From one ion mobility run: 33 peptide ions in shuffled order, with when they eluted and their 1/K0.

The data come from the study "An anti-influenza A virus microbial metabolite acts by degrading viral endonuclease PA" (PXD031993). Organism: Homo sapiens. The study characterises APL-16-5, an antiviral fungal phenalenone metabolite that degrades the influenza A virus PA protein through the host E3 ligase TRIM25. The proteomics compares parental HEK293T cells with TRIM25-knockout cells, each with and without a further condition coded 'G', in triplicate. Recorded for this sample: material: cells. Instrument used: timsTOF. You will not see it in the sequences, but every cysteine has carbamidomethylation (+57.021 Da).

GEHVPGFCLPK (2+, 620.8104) RT 37.7 min; 1/K0 = 0.936
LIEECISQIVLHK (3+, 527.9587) RT 58.4 min; 1/K0 = 0.810
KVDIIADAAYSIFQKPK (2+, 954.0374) RT 63.1 min; 1/K0 = 1.285
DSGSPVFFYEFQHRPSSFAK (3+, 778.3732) RT 56.7 min; 1/K0 = 1.012
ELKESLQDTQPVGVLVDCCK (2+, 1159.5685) RT 47.7 min; 1/K0 = 1.267
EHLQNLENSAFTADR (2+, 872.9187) RT 31.8 min; 1/K0 = 1.085
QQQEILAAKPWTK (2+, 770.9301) RT 33.1 min; 1/K0 = 1.074
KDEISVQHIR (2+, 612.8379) RT 11.6 min; 1/K0 = 0.922
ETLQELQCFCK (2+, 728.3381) RT 44.2 min; 1/K0 = 1.008
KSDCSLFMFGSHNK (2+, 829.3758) RT 34.4 min; 1/K0 = 1.068
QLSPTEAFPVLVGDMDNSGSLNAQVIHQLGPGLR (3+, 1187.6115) RT 88.9 min; 1/K0 = 1.139
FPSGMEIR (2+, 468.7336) RT 38.2 min; 1/K0 = 0.817
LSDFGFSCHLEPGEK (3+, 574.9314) RT 44.4 min; 1/K0 = 0.865
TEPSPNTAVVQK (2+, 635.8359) RT 14.1 min; 1/K0 = 0.935
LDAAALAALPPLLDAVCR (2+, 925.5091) RT 87.2 min; 1/K0 = 1.139
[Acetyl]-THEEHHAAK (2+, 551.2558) RT 0.3 min; 1/K0 = 0.875
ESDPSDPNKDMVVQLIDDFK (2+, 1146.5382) RT 80.5 min; 1/K0 = 1.250
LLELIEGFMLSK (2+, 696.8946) RT 87.0 min; 1/K0 = 1.000
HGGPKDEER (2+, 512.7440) RT 0.3 min; 1/K0 = 0.862
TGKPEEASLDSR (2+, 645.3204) RT 8.1 min; 1/K0 = 0.935
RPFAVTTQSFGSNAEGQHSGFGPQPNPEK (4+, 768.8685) RT 36.7 min; 1/K0 = 1.002
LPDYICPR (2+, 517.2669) RT 35.3 min; 1/K0 = 0.862
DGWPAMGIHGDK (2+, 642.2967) RT 35.2 min; 1/K0 = 0.951
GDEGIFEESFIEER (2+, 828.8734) RT 62.5 min; 1/K0 = 1.052
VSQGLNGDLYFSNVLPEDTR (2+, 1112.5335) RT 69.8 min; 1/K0 = 1.249
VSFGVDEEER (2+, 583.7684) RT 27.3 min; 1/K0 = 0.902
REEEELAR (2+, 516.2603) RT 7.2 min; 1/K0 = 0.872
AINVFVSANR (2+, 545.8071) RT 38.8 min; 1/K0 = 0.882
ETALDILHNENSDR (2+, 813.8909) RT 39.6 min; 1/K0 = 1.082
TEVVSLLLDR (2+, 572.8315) RT 63.2 min; 1/K0 = 0.914
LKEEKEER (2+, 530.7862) RT 1.2 min; 1/K0 = 0.874
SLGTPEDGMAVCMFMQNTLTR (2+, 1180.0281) RT 79.8 min; 1/K0 = 1.267
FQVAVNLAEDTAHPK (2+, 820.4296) RT 41.7 min; 1/K0 = 1.142